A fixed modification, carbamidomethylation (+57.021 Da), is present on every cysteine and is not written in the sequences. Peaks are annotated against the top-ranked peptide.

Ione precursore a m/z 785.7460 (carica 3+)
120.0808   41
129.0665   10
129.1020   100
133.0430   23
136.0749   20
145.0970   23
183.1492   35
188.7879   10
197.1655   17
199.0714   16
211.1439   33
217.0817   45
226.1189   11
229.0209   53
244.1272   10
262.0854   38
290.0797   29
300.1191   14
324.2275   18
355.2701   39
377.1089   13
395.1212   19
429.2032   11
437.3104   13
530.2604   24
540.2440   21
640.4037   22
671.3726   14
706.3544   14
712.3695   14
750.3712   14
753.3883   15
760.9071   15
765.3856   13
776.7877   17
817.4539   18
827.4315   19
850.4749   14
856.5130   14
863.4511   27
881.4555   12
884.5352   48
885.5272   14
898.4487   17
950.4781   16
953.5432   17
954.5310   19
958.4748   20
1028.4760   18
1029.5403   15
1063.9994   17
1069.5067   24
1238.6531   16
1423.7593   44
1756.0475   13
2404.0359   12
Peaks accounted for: 395.1212 [y3 +CES] | 355.2701 [b3 +KII] | 640.4037 [b6 +PST] | 884.5352 [b8 +PF] | 1423.7593 [b13] | 712.3695 [b13^2+] | 760.9071 [b14^2+ +P] | 817.4539 [b15^2+ +L] | 217.0817 [y2-H2O] | 377.1089 [y3-H2O] | 324.2275 [IIP internal] | 437.3104 [PLIL internal] | 530.2604 [PSTPF internal] | 540.2440 [PQEGQ internal] | 120.0808 [Imm-F] | 133.0430 [Imm-C(cam)]
Best hit: KIIPSTPFPQEGQPLILTCES
Estimated confidence: 0.90
Modifications: only the fixed ones | Calculated monoisotopic mass: 2354.2192 Da | Precursor error: -1.3 ppm | Explained intensity: 34% | Bonds covered: 7 of 20 | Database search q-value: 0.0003 | Source protein: Cell adhesion molecule 2 (CADM2, Q8N3J6) | Taxon: Homo sapiens | Measured neutral mass: 2354.216 Da | Residues whose order the peaks leave open: K1-I3, P4-T6, P7-F8, P9-Q13, I16-T18, C19-S21

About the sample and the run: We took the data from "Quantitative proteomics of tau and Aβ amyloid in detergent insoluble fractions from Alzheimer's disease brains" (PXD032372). The biological material was derived from Homo sapiens. Sample details: material: frontal cortex; clinical group: Alzheimer's disease. The peptides come from proteins digested with Lys-N. Recorded with HCD fragmentation (instrument: Orbitrap Eclipse).